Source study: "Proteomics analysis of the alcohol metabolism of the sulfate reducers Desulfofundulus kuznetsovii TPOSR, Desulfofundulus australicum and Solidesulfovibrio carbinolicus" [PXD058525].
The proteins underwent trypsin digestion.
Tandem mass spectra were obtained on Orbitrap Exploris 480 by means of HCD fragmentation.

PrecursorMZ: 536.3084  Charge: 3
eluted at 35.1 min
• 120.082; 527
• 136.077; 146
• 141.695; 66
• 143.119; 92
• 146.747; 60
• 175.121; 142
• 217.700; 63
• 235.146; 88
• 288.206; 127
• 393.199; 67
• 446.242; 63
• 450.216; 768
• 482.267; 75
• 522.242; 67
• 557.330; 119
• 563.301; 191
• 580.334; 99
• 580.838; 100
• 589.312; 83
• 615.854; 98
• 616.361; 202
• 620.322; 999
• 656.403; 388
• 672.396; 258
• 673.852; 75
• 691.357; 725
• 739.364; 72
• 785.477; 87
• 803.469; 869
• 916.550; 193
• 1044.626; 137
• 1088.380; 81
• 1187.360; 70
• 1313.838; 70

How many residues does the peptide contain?
Number of residues: 15.

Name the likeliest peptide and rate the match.
KLESVVFLAGLGSMR 0.99

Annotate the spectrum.
y1 175.121
y3 393.199
y4 450.216
y5 563.301
y6 620.322
y7 691.357
b5 557.330
b6 656.403
b7 803.469
b8 916.550
b10 1044.626
immonium F 120.082

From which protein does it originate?
Glycine--tRNA ligase beta subunit (glyS, A0A4P6HJZ1, Solidesulfovibrio carbinolicus), residues 346 to 360.